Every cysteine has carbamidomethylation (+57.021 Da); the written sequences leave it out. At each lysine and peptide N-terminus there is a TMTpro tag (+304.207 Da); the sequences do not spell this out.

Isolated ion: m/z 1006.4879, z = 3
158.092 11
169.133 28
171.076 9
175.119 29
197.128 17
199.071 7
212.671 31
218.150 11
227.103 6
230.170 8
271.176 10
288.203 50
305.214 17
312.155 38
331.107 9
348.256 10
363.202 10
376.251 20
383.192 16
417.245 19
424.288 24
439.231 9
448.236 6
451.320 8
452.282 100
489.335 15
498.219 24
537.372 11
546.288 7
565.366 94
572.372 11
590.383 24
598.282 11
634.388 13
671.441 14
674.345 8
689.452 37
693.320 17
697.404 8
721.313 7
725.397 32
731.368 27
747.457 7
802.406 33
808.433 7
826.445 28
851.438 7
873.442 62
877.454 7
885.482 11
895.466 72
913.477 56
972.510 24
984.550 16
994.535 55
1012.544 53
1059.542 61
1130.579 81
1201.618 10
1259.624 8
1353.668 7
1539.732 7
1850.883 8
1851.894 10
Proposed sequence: FICTSVPVDADM[Oxidation]CAASVAAGGAEELR
Probability: 0.90
Lower-ranked matches: none in contention
Mods: oxidation on M12; Monoisotopic mass: 3016.4265 Da; Mass error: +5.1 ppm; Backbone bonds with an ion: 18 of 25; Protein: Neuronal pentraxin-1 (Nptx1, P47971); Residues: 30-55; Organism: Rattus norvegicus
Annotated peaks: y1 = 175.12 | y2 = 288.20 | y3 = 417.25 | y4 = 546.29 | y6 = 674.35 | y7 = 731.37 | y8 = 802.41 | y9 = 873.44 | y10 = 972.51 | y11 = 1059.54 | y12 = 1130.58 | y13 = 1201.62 | b1 = 452.28 | b2 = 565.37 | b3 = 725.40 | b4 = 826.45 | b5 = 913.48 | b6 = 1012.54 | y1-NH3 = 158.09 | y2-NH3 = 271.18 | b4-H2O = 808.43 | b5-H2O = 895.47 | b6-H2O = 994.54 | a1 = 424.29 | a2 = 537.37 | a3 = 697.40 | a5 = 885.48 | a6 = 984.55 | internal-VP-CO = 169.13 | internal-VP = 197.13 | internal-PVD = 312.16 | internal-PVDA = 383.19 | internal-PVDAD = 498.22 | intact tag = 305.21

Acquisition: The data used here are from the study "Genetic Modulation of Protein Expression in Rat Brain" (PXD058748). The sample was prepared from Rattus norvegicus. Sample conditions: material: whole brain. The digesting enzyme was trypsin. Mass spectrometer: Orbitrap Fusion. Fragmentation method: HCD.